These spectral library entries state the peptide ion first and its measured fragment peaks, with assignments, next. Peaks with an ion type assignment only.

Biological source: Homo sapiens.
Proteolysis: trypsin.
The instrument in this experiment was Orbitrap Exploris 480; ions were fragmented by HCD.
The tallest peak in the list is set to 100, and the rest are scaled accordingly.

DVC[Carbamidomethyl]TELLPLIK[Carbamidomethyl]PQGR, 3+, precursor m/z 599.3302
[187.108,100] a2
[965.590,93] y8
[483.298,74] y8^2+
[133.043,54] imm. C(cam)
[457.256,43] y4
[344.182,27] internal TEL
[175.120,27] y1
[755.459,26] y6
[215.103,20] b2
[642.371,20] y5
[391.129,17] internal C[Carbamidomethyl]TE
[1078.672,13] y9
[539.846,12] y9^2+
[373.118,10] internal C[Carbamidomethyl]TE-H2O
Probability correct: 0.90

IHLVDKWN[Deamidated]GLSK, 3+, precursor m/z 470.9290
[129.102,100] y1-H2O
[251.150,85] b2
[519.273,52] y5
[159.091,45] imm. W
[130.086,44] y1-NH3
[147.113,41] y1
[404.252,36] y4
[433.235,31] y11^3+
[223.155,27] a2
[234.146,24] y2
[705.358,19] y6
[364.235,16] b3
[948.473,14] y8
[344.669,11] y6-NH3^2+
[474.739,10] y8^2+
[524.269,10] y9^2+
Probability correct: 0.99